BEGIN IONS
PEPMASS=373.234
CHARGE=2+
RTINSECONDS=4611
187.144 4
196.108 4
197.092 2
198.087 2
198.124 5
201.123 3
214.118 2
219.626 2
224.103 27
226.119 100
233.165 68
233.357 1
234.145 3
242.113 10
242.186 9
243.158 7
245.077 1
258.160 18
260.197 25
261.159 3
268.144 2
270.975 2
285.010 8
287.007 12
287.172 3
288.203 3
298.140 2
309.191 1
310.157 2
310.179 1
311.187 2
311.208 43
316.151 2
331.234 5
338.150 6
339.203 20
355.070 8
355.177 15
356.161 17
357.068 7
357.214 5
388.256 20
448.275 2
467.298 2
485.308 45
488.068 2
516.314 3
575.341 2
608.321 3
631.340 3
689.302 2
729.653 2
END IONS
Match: FIPGAIK, probability 0.98
Modifications: none
Elemental formula: C37H60N8O8
Cleavages seen: 4 of 6
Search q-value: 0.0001
Protein: Ribulose-phosphate 3-epimerase (rpe, Q8KBW2)
Species: Chlorobaculum tepidum
Precursor neutral mass: 744.453 Da
Order not shown by the fragments: F1-I2, I6-K7
Fragment matches: y2 at 260.197, y3 at 331.234, y4 at 388.256, y5 at 485.308, y5 2+ at 243.158, b2 at 261.159, y2-H2O at 242.186, a2 at 233.165, internal-PGA at 226.119, internal-IPGA at 339.203

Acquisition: The sample was sourced from Chlorobaculum tepidum TLS. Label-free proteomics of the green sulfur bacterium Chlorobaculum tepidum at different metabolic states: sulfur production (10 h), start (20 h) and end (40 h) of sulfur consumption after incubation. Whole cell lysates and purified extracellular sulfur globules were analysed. The sample: material: whole cell lysate; time: 20 hours post incubation. The peptides come from proteins digested with trypsin. Fragmented by HCD.